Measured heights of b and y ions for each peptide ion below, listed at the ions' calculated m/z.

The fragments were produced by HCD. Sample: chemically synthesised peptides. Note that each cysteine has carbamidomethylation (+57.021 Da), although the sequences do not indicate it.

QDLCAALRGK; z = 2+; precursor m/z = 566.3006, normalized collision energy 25
147.113 [6] (y1)
204.134 [17] (y2)
244.093 [67] (b2)
357.177 [52] (b3)
360.235 [27] (y3)
388.216 [24] (y7++)
444.758 [100] (y8++)
464.737 [4] (b8++)
473.319 [31] (y4)
493.248 [29] (b9++)
502.271 [22] (y9++)
517.208 [12] (b4)
544.357 [61] (y5)
588.245 [7] (b5)
615.394 [88] (y6)
659.282 [5] (b6)
772.366 [3] (b7)
775.424 [81] (y7)
888.508 [52] (y8)
928.467 [8] (b8)
985.488 [4] (b9)
1003.535 [13] (y9)

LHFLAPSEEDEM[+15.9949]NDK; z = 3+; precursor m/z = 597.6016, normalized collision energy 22
147.113 [9] (y1)
251.150 [11] (b2)
262.140 [5] (y2)
326.634 [2] (y5++)
340.200 [17] (b6++)
376.183 [8] (y3)
383.716 [8] (b7++)
384.147 [8] (y6++)
398.219 [8] (b3)
448.237 [11] (b8++)
448.669 [9] (y7++)
511.303 [12] (b4)
512.759 [14] (b9++)
513.190 [8] (y8++)
523.218 [12] (y4)
570.272 [12] (b10++)
582.340 [100] (b5)
605.232 [45] (y10++)
634.793 [3] (b11++)
640.751 [5] (y11++)
652.261 [16] (y5)
679.393 [5] (b6)
708.311 [5] (b12++)
766.425 [14] (b7)
767.288 [45] (y6)
822.846 [3] (b14++)
895.467 [20] (b8)
896.330 [31] (y7)
1024.510 [3] (b9)
1025.373 [6] (y8)
1112.405 [8] (y9)

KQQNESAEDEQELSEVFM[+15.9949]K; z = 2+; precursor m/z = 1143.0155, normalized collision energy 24
257.161 [11] (b2)
294.148 [41] (y2)
385.219 [15] (b3)
441.217 [100] (y3)
499.262 [10] (b4)
540.285 [47] (y4)
628.305 [28] (b5)
669.328 [22] (y5)
715.337 [11] (b6)
756.360 [41] (y6)
786.374 [22] (b7)
869.444 [29] (y7)
915.417 [34] (b8)
922.911 [15] (b16++)
998.486 [16] (y8)
1014.939 [11] (y17++)
1030.444 [64] (b9)
1069.963 [27] (b18++)
1078.968 [39] (y18++)
1159.486 [24] (b10)
1255.588 [33] (y10)
1287.545 [11] (b11)
1370.614 [24] (y11)
1416.587 [17] (b12)
1499.657 [22] (y12)
1529.671 [30] (b13)
1570.694 [10] (y13)
1616.703 [8] (b14)
1657.726 [25] (y14)
1745.746 [17] (b15)
1844.814 [34] (b16)
1991.883 [13] (b17)